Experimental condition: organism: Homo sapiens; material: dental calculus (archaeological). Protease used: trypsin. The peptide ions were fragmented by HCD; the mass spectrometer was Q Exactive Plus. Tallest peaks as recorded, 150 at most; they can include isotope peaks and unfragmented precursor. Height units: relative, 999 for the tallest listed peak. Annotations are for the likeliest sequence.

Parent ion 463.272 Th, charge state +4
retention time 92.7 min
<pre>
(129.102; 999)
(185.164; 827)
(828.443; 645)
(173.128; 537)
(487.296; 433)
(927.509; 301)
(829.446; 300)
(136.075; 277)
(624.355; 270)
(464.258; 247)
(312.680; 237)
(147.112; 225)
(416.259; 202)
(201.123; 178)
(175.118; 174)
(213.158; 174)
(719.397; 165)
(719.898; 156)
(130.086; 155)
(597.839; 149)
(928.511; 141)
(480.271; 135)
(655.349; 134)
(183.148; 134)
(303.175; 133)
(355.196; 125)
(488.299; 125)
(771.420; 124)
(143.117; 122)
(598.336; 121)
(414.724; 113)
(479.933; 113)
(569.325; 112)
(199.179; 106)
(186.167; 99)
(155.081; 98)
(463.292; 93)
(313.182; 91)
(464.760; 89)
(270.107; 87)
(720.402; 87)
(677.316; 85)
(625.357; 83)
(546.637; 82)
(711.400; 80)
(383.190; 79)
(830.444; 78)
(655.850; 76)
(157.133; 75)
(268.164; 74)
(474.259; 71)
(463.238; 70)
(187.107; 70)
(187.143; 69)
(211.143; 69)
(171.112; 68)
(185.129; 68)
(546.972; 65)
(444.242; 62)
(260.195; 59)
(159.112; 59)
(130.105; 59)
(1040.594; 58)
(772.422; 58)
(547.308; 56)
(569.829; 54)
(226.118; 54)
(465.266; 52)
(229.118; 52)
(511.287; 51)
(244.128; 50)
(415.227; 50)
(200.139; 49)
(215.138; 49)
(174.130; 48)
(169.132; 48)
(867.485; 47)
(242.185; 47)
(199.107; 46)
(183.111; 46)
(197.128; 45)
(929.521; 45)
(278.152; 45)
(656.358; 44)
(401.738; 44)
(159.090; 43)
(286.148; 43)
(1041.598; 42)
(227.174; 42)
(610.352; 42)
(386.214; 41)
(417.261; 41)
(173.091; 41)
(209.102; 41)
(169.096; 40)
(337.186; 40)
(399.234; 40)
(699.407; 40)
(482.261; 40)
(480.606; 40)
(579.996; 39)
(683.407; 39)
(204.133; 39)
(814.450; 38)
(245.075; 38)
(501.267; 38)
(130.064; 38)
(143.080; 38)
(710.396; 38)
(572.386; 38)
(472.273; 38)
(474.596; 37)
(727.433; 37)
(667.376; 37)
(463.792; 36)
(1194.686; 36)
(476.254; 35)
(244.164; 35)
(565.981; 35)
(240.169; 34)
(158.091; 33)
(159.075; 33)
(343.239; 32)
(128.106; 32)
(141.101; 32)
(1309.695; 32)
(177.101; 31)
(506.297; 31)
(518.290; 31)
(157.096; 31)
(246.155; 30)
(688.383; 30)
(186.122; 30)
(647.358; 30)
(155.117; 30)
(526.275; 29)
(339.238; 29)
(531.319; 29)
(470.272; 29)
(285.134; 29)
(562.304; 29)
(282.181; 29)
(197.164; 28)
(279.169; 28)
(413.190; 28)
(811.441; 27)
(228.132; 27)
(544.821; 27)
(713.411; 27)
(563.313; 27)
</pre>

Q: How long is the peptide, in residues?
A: It contains 18 residues.

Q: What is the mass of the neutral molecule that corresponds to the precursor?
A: It comes to 1849.059 Da, via (m/z − 1.00728) × 4.

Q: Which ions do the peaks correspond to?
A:
- 175.118: y1 +R
- 246.155: y2 +A
- 303.175: y3 +G
- 416.259: y4 +I
- 487.296: y5 +A
- 624.355: y6 +H
- 312.680: y6++
- 771.420: y7 +F
- 386.214: y7++
- 828.443: y8 +G
- 414.724: y8++
- 927.509: y9 +V
- 1040.594: y10 +I
- 569.325: y11++ +P
- 597.839: y12++ +G
- 1309.695: y13 +D
- 655.349: y13++
- 719.397: y14++ +K
- 479.933: y14+++
- 546.637: y16+++ +SL
- 213.158: b2 +LV
- 713.411: b7
- 158.091: y1-NH3
- 286.148: y3-NH3
- 399.234: y4-NH3
- 470.272: y5-NH3
- 710.396: y14-H2O++
- 282.181: b3-H2O
- 531.319: b11-H2O++
- 185.164: a2
- 129.102: internal VG-CO
- 143.117: internal IG-CO
- 155.081: internal GP
- 157.096: internal VG
- 157.133: internal AI-CO
- 159.112: internal VS-CO
- 169.096: internal VS-H2O
- 171.112: internal IG
- 173.128: internal SL-CO
- 183.111: internal SL-H2O
- 183.148: internal PI-CO
- 185.129: internal AI
- 187.107: internal VS
- 201.123: internal SL
- 209.102: internal HA
- 211.143: internal PI
- 242.185: internal LK
- 244.128: internal KD
- 268.164: internal GPI
- 270.107: internal DGP
- 285.134: internal FH
- 313.182: internal AIGA
- 383.190: internal DGPI
- 413.190: internal GFHA
- 444.242: internal SLKD
- 130.105: internal VG-CO M+1
- 174.130: internal SL-CO M+1
- 186.167: a2 M+1
- 415.227: y8++ M+1
- 417.261: y4 M+1
- 480.271: y14+++ M+1
- 480.606: y14+++ M+2
- 488.299: y5 M+1
- 546.972: y16+++ M+1
- 547.308: y16+++ M+2
- 569.829: y11++ M+1
- 598.336: y12++ M+1
- 625.357: y6 M+1
- 655.850: y13++ M+1
- 656.358: y13++ M+2
- 719.898: y14++ M+1
- 720.402: y14++ M+2
- 772.422: y7 M+1
- 829.446: y8 M+1
- 830.444: y8 M+2
- 928.511: y9 M+1
- 929.521: y9 M+2
- 1041.598: y10 M+1

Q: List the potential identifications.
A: {"LVSLKDGPIVGFHAIGAR": "99%"}

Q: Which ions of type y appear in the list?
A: y1, y2, y3, y4, y5, y6, y7, y8, y9, y10, y11, y12, y13, y14 and y16.